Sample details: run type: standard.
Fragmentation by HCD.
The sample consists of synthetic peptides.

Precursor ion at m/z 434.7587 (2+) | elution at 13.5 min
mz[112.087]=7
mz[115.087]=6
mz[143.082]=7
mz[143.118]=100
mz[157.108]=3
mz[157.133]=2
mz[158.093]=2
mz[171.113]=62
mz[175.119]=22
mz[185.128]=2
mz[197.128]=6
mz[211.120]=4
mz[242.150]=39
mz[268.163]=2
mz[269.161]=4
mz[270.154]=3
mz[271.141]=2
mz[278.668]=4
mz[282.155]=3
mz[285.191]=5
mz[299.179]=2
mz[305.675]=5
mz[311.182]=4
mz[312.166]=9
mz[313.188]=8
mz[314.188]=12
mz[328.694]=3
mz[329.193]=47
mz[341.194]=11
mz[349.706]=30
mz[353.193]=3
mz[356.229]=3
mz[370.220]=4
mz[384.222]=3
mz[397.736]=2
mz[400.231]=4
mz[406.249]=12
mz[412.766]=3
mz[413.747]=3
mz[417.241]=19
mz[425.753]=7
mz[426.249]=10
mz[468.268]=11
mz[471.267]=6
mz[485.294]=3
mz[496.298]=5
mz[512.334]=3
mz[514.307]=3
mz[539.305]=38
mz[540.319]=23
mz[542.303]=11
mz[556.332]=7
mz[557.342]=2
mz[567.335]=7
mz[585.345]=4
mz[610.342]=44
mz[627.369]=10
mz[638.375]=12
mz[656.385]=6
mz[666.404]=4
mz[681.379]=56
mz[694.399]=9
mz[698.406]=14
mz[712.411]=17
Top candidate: GLAAARPGR [firm]
Formula: C36H65N15O10
Monoisotopic mass: 867.5039 Da
Intensity explained: 80%
Precursor neutral mass: 867.503 Da
Residues whose order the peaks leave open: P7-G8
Fragment ions: 112.09 imm. R-NH3, 115.09 internal-AA-CO, 143.08 internal-AA, 143.12 a2, 157.11 y1-H2O, 157.13 internal-LA-CO, 158.09 y1-NH3, 171.11 b2, 175.12 y1, 185.13 internal-LA, 242.15 b3, 270.15 y5-NH3++, 278.67 y5++, 285.19 a4, 305.68 y6-NH3++, 311.18 y3-H2O, 312.17 y3-NH3, 313.19 b4, 314.19 y6++, 329.19 y3, 341.19 y7-NH3++, 349.71 y7++, 356.23 a5, 370.22 internal-AAAR, 384.22 b5, 397.74 y8-NH3++, 406.25 y8++, 425.75 precursor-H2O++, 426.25 precursor-NH3++, 468.27 y4-NH3, 485.29 y4, 539.31 y5-NH3, 556.33 y5, 610.34 y6-NH3, 627.37 y6, 666.40 a8, 681.38 y7-NH3, 694.40 b8, 698.41 y7